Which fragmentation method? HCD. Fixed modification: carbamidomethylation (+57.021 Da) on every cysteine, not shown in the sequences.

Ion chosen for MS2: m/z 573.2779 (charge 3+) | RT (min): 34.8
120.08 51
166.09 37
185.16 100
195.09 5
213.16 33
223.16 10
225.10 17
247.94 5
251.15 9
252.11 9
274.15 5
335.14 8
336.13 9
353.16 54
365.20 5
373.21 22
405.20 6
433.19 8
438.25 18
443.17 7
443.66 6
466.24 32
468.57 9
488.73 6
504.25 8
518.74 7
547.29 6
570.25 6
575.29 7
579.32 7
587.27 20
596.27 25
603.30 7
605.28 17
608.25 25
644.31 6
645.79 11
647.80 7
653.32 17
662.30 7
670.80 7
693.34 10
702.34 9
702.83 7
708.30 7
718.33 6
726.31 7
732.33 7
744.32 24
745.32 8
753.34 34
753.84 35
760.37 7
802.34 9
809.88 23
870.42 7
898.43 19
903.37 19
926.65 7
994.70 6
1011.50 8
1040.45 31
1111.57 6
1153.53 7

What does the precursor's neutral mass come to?
From (m/z − 1.00728) × 3 we get 1716.812 Da.

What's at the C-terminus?
Phenylalanine (F).

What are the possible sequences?
VLTNHIHTGHHSSMF
Confidence: 99%

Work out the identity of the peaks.
a_2 185.16, int TNH 353.16, immonium F 120.08, y_1 166.09, y_13++ 13C 753.84, y_13++ 753.34, b_2 213.16, int LTNH 466.24, y_9 1040.45, y_5 608.25, y_13-H2O++ 744.32, y_14++ 809.88, y_8 903.37, int HS 225.10, y_11++ 645.79, int HI-CO 223.16, int NH 252.11, int HI 251.15, b_13-H2O++ 702.34, y_7 802.34, int HTGH 433.19, int TNH-H2O 335.14, y_6 745.32, y_10 1153.53, b_13-NH3++ 702.83, int HSSM 443.17, b_5-H2O 547.29, int GH 195.09, int NHI 365.20, b_5-H2O++ 274.15

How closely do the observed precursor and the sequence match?
Error -2.1 ppm vs. calculated m/z 573.2791.

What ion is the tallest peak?
The ion a_2 gives the peak at m/z 185.16; it corresponds to the first 2 residues (VL), charge 1+, minus CO.

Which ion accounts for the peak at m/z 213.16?
At m/z 213.16 the ion is b_2, which denotes the first 2 residues (VL), charge 1+.